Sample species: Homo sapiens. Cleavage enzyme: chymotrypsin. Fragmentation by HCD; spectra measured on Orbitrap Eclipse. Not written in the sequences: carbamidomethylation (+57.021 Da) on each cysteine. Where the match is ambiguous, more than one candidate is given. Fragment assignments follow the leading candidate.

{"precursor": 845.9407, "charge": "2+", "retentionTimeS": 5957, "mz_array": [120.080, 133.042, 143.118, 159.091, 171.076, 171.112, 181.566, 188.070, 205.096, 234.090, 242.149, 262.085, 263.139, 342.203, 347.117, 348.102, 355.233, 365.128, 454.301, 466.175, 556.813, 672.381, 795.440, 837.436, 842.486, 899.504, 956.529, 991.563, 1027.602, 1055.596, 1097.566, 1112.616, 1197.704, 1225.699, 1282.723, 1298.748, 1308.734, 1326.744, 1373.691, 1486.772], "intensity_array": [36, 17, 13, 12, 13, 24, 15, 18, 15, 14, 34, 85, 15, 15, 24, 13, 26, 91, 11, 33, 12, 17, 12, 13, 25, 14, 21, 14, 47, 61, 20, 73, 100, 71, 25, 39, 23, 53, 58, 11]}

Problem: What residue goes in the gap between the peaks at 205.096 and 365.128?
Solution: Gap: 160.032 | Match: cysteine (C) with carbamidomethylation | Residue mass: 160.031

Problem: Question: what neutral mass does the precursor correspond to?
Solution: 1689.867 Da [(m/z − 1.00728) × 2].

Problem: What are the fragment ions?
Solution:
mz,ion
120.080,immonium F
133.042,immonium C(cam)
143.118,a2
159.091,immonium W
171.112,b2
205.096,y1
234.090,internal TC-CO
262.085,internal TC
347.117,y2-H2O
365.128,y2
466.175,y3
556.813,b12++
672.381,b6
842.486,b8
899.504,b9
956.529,b10
1027.602,a11
1055.596,b11
1112.616,b12
1197.704,a13
1225.699,b13
1298.748,a14
1308.734,b14-H2O
1326.744,b14
1373.691,y13
1486.772,b15

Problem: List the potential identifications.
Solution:
- VAFPTRVAGGVGITCW: 99%

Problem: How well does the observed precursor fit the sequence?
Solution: The calculated m/z is 845.9403, so the error is +0.4 ppm.